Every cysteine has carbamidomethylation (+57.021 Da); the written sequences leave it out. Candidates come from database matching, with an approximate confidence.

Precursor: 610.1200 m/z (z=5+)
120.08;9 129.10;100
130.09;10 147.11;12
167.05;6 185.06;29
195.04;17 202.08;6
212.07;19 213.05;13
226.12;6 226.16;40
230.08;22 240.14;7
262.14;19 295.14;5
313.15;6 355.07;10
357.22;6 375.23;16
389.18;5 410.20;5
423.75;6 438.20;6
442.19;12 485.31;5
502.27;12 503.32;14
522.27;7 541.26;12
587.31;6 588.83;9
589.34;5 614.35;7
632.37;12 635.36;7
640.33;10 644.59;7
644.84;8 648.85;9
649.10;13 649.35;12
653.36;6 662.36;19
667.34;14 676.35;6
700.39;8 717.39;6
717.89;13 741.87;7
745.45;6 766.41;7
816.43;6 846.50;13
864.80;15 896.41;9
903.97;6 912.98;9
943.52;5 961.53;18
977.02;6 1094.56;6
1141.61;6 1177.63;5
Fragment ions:
mz,ion
147.11,y1+ +K
262.14,y2+ +D
375.23,y3+ +I
503.32,y4+ +K
632.37,y5+ +E
745.45,y6+ +L
846.50,y7+ +T
423.75,y7++
961.53,y8+ +D
588.83,y10++ +SK
662.36,y11++ +F
912.98,y15++
977.02,y16++ +K
864.80,y22+++
230.08,b2+ +DN
896.41,b8+
1094.56,b10+ +VV
676.35,b12++ +KE
741.87,b13++ +M
129.10,y1-H2O+
130.09,y1-NH3+
357.22,y3-H2O+
485.31,y4-H2O+
614.35,y5-H2O+
943.52,y8-H2O+
653.36,y11-H2O++
717.39,y12-H2O++
717.89,y12-NH3++
903.97,y15-H2O++
212.07,b2-H2O+
213.05,b2-NH3+
438.20,b4-NH3+
667.34,b12-H2O++
202.08,a2+
226.16,int(PK)
295.14,int(PSQ-H2O)
313.15,int(PSQ)
389.18,int(KEM)
442.19,int(PSQE)
502.27,int(KEMI)
541.26,int(PSQEV)
640.33,int(PSQEVV)
120.08,Imm-F
Best match: DNPKPSQEVVKEMIQFSKDTLEKIDK (0.90)
Mods: none; Chemical formula: C133H220N34O45S; Source protein: Histone-lysine N-methyltransferase SMYD1 (SMYD1, Q8NB12); Protein's organism: Homo sapiens; Precursor neutral mass: 3045.564 Da

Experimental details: Taxon: Homo sapiens. The protein sample was treated with trypsin for digestion. Fragmented using HCD.